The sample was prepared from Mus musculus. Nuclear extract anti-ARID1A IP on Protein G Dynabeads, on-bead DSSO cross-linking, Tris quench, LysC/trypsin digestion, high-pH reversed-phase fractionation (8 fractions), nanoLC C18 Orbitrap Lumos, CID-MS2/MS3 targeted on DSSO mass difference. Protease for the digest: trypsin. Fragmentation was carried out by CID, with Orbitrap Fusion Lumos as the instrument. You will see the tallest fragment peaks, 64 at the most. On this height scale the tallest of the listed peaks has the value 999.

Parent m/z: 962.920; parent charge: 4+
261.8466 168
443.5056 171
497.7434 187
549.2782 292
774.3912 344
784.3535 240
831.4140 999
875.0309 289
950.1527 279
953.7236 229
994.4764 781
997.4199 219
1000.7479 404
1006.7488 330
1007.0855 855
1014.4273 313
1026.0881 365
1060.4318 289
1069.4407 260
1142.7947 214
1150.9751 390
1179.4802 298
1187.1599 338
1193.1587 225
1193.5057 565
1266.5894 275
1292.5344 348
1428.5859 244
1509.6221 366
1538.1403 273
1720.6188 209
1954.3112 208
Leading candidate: QPSGGQM[Oxidation]HSGVGSYQQNSM[Oxidation]GSYGPQGSQYGPQGGYPR
Assignment confidence: 0.90
Calculated mass: 3847.6339 Da
Matched intensity: 45%
Backbone bonds with an ion: 9 of 36
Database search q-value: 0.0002
Source protein: AT-rich interactive domain-containing protein 1A (Arid1a, A2BH40)
Protein positions: 776-812
Neutral mass: 3847.651 Da
Residues the ladder does not order: Q1-M19, G20-S21, P24-Q25, G26-Q28, P31-Q32, G33-R37
Fragment matches: y5 (549.2782), y7 (774.3912), y8 (831.4140), y9 (994.4764), y9^2 (497.7434), y12 (1266.5894), b19^2 (997.4199), b21^2 (1069.4407), b22^2 (1150.9751), b23^2 (1179.4802), b29^2 (1509.6221), b30^2 (1538.1403), b21-H2O^2 (1060.4318)